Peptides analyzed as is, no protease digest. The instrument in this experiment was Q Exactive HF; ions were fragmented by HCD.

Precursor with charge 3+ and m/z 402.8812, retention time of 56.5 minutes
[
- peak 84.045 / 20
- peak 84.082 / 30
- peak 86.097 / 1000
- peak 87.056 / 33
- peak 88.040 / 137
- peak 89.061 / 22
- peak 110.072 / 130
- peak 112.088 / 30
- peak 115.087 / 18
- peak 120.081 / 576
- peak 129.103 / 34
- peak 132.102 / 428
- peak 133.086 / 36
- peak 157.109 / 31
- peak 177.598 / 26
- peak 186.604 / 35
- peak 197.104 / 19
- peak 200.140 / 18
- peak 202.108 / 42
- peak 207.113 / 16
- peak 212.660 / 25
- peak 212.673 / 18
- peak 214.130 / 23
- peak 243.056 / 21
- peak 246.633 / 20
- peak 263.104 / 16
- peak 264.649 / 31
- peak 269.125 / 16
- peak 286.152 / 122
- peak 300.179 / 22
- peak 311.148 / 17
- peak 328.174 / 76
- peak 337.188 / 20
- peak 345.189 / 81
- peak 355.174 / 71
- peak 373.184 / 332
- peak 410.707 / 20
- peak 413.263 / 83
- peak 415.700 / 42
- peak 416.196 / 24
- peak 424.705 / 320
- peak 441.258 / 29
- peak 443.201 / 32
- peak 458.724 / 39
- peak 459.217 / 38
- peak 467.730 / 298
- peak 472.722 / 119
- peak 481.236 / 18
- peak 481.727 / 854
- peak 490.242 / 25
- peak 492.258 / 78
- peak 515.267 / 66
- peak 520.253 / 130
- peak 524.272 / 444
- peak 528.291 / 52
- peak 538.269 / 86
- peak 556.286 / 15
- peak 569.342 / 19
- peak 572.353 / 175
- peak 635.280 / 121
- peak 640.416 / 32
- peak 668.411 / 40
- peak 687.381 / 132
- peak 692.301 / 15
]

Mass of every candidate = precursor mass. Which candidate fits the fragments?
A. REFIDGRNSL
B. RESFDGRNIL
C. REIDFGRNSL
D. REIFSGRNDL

Choice B, RESFDGRNIL.

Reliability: 99%
Peaks accounted for:
132.102 y1 +L
572.353 y5
687.381 y6 +D
286.152 b2 +RE
373.184 b3 +S
520.253 b4 +F
635.280 b5 +D
692.301 b6 +G
424.705 b7++ +R
481.727 b8++ +N
538.269 b9++ +I
269.125 b2-NH3
355.174 b3-H2O
415.700 b7-H2O++
416.196 b7-NH3++
472.722 b8-H2O++
345.189 a3
492.258 a4
214.130 int(GR)
263.104 int(FD)
328.174 int(GRN)
441.258 int(GRNI)
443.201 int(DGRN)
84.045 E-H2O immonium
86.097 L/I immonium
87.056 N immonium
88.040 D immonium
112.088 R-NH3 immonium
120.081 F immonium